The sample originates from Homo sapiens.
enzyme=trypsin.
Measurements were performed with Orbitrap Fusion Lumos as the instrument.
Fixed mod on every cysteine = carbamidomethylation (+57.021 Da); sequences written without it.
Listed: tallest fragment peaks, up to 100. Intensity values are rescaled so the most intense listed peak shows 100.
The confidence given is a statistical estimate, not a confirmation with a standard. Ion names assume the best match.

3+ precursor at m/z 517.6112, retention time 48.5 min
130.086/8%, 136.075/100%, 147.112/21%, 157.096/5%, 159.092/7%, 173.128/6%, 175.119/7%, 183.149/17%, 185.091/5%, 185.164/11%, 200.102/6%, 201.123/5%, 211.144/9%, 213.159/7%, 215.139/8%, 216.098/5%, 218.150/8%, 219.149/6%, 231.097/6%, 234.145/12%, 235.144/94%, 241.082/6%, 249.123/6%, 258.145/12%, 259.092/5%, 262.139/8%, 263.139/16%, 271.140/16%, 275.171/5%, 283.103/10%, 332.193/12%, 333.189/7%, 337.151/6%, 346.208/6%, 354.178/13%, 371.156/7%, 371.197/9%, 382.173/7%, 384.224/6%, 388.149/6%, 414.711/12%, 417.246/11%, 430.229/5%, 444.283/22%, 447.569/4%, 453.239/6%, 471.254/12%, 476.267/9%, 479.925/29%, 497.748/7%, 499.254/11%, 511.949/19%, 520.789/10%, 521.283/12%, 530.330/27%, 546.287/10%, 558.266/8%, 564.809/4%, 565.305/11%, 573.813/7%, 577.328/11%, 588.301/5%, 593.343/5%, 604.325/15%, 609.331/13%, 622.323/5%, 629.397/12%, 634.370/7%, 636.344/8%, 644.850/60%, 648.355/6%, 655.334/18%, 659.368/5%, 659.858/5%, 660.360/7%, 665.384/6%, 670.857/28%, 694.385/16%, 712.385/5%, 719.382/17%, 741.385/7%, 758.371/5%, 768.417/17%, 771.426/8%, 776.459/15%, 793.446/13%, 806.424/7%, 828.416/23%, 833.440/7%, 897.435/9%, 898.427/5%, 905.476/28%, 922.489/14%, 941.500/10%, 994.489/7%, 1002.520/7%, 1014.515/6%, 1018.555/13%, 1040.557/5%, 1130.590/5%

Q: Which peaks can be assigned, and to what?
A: y1 147.112 | y2 275.171 | y3 332.193 | y5 655.334 | y6 768.417 | y7 905.476 | y7 2+ 453.239 | y8 1018.555 | y9 2+ 573.813 | y10 2+ 609.331 | y11 2+ 644.850 | y12 2+ 694.385 | b2 263.139 | y1-NH3 130.086 | y2-NH3 258.145 | y9-NH3 2+ 565.305 | a2 235.144 | int(AAQ) 271.140 | int(AAQL) 384.224 | immonium Y 136.075 | immonium W 159.092

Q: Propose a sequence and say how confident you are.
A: YVAAQLHLHWGQK
Reliability: high, 99%
Probably mixed in: EEFVLAAQK [z=2] - b2 259.092 | y3 346.208 | y4 417.246 | y5 530.330 | y6 629.397